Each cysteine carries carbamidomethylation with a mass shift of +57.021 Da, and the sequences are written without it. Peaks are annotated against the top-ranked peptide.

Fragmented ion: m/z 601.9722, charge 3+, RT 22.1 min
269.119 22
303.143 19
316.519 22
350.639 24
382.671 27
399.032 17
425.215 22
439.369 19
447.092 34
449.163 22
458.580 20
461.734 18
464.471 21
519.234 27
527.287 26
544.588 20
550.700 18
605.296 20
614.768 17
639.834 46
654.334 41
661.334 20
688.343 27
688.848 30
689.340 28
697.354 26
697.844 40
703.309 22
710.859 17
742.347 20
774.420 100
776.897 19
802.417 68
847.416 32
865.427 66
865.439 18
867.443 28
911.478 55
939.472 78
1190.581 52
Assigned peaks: y6+ = 654.334; y8+ +PN = 865.439; b6+ = 689.340; b7+ +L = 802.417; b8+ +H = 939.472; b13++ = 697.354; y8-H2O+ = 847.416; b8-NH3++ = 461.734; b11-NH3+ = 1190.581; b13-H2O++ = 688.343; b13-NH3++ = 688.848; a7+ = 774.420; a8+ = 911.478
Rank 1: ANRPYSLHPNGVSYTK
P(correct): 0.90
Formula: C80H122N24O24; Theoretical neutral mass: 1802.9064 Da; Explained intensity: 46%; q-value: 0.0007; Residues whose order the peaks leave open: A1-S6, P9-N10, G11-S13, Y14-K16

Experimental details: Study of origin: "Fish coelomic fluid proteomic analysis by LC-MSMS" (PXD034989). The proteins underwent trypsin digestion. What were the spectra measured on? timsTOF Pro.